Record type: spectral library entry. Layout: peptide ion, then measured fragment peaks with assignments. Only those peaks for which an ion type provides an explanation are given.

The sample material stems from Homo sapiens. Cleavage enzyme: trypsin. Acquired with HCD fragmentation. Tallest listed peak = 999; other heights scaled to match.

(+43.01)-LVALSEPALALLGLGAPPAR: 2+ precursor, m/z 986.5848
1316.803|999 [y14]
327.202|787 [b3]
256.165|426 [b2]
440.267|408 [y4]
1532.879|253 [b16]
738.426|247 [y8]
509.308|156 [b5-H2O]
568.319|145 [y6]
1445.835|142 [y15]
1035.629|138 [y11]
851.511|115 [y9]
964.599|110 [y10]
638.354|95 [b6-H2O]
511.302|86 [y5]
157.098|76 [b1]
175.119|65 [y1]
527.321|65 [b5]
1008.575|56 [b10]
1148.728|43 [y12]
466.301|34 [PALAL internal]
681.406|34 [y7]
129.103|32 [a1]
1645.985|30 [y17]
353.219|29 [PALA internal]
423.236|27 [y4-NH3]
1121.653|24 [b11]
Chance of being right: 99%

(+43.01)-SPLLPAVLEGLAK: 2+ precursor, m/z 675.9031
897.538|999 [y9]
341.181|324 [b3]
211.144|190 [PL internal]
228.098|173 [b2]
210.087|166 [b2-H2O]
1010.626|141 [y10]
313.186|115 [a3]
324.227|100 [PLL internal]
183.149|78 [PL-CO internal]
630.382|74 [y6]
449.272|58 [y9 2+]
388.255|56 [y4]
567.313|40 [PAVLEG internal]
517.301|40 [y5]
800.499|37 [y8]
729.450|25 [y7]
268.165|21 [PAV internal]
454.267|20 [b4]
610.886|19 [y12 2+]
1123.716|17 [y11]
169.097|16 [PA internal]
505.814|13 [y10 2+]
Chance of being right: 99%

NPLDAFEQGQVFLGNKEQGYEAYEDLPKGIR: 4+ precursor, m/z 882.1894
570.372|999 [y5]
683.455|608 [y6]
325.187|590 [b3]
1034.011|543 [y18 2+]
308.159|513 [b3-NH3]
853.926|499 [y30 4+ M+1]
1164.085|499 [y20 2+]
927.526|495 [y8]
440.213|493 [b4]
212.103|483 [b2]
798.480|442 [y7]
854.177|429 [y30 4+ M+2]
120.081|424 [immonium F]
511.251|384 [b5]
136.076|371 [immonium Y]
1161.627|368 [y10]
1067.855|290 [y28 3+]
494.225|286 [b5-NH3]
956.818|274 [y25 3+]
423.187|250 [b4-NH3]
545.798|236 [y9 2+]
1213.632|231 [y21 2+]
658.320|220 [b6]
307.176|217 [b3-H2O]
1029.511|208 [y27 3+]
175.119|207 [y1]
853.679|195 [y30 4+]
184.108|188 [a2]
Chance of being right: 99%

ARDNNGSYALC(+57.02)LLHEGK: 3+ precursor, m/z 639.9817
856.434|999 [y7]
949.411|890 [b9]
715.306|666 [b7]
878.373|549 [b8]
470.235|518 [y4]
969.518|509 [y8]
696.404|406 [y6]
697.302|381 [b7-H2O]
1040.559|334 [y9]
1062.493|291 [b10]
583.322|282 [y5]
628.279|239 [b6]
428.720|189 [y7 2+]
267.109|184 [HE internal]
440.191|167 [b4-NH3]
430.686|158 [b8-H2O 2+]
Chance of being right: 99%

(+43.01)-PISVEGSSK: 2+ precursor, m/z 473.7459
693.340|999 [y7]
141.066|613 [b1]
507.240|259 [y5]
806.422|247 [y8]
606.308|219 [y6]
378.198|199 [y4]
254.150|152 [b2]
226.154|141 [a2]
323.170|112 [b3-H2O]
234.145|95 [y2]
173.128|92 [IS-CO internal]
675.330|86 [y7-H2O]
321.175|57 [y3]
129.102|55 [y1-H2O]
201.122|55 [IS internal]
147.113|48 [y1]
341.182|29 [b3]
216.133|18 [y2-H2O]
159.113|17 [SV-CO internal]
360.189|17 [y4-H2O]
788.409|15 [y8-H2O]
187.108|15 [SV internal]
373.170|15 [SVEG internal]
Chance of being right: 99%

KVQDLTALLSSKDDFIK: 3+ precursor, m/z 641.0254
129.102|999 [y1-H2O]
939.475|760 [y8]
756.424|552 [b7]
869.506|471 [b8]
147.112|400 [y1]
130.086|325 [y1-NH3]
1052.561|303 [y9]
522.290|250 [y4]
470.242|248 [y8 2+]
407.265|215 [y3]
667.372|173 [b6-H2O]
637.315|170 [y5]
738.412|160 [b7-H2O]
765.408|150 [y6]
120.081|149 [immonium F]
1165.635|121 [y10]
471.255|121 [b4]
244.092|112 [QD internal]
260.196|111 [y2]
369.710|108 [b7-H2O 2+]
378.128|99 [DDF internal]
426.726|99 [y7 2+]
Chance of being right: 99%